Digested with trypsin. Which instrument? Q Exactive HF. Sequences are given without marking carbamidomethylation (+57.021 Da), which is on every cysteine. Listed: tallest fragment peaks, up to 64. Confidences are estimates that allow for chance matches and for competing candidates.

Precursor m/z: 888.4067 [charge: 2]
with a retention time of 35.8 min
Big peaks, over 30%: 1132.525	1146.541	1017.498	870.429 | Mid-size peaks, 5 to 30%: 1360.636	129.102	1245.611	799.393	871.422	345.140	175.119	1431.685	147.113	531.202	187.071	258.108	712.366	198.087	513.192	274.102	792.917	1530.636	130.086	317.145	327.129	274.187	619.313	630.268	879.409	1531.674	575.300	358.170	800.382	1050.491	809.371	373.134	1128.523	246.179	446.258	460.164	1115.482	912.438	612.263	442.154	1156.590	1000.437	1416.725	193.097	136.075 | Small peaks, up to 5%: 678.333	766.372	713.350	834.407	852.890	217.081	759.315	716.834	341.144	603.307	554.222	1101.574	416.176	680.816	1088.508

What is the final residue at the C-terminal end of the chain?
Lysine (K)

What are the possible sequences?
1) ASGEADVEFASHEEAVK - 99%

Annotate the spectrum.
{"y1-H2O": 129.102, "y1-NH3": 130.086, "y1": 147.113, "internal-GE": 187.071, "b3-H2O": 198.087, "y2": 246.179, "internal-GEA": 258.108, "internal-SGE": 274.102, "a4": 317.145, "b4-H2O": 327.129, "b4": 345.140, "internal-GEAD": 373.134, "b5": 416.176, "y4": 446.258, "b6-H2O": 513.192, "b6": 531.202, "y5": 575.300, "b7-H2O": 612.263, "b7": 630.268, "y12^2": 680.816, "y6": 712.366, "b8": 759.315, "y7": 799.393, "y15^2": 809.371, "y16^2": 852.890, "y8": 870.429, "prec-H2O^2": 879.409, "y9": 1017.498, "y10-H2O": 1128.523, "y10": 1146.541, "y11": 1245.611, "y12": 1360.636, "y13": 1431.685, "b15": 1530.636}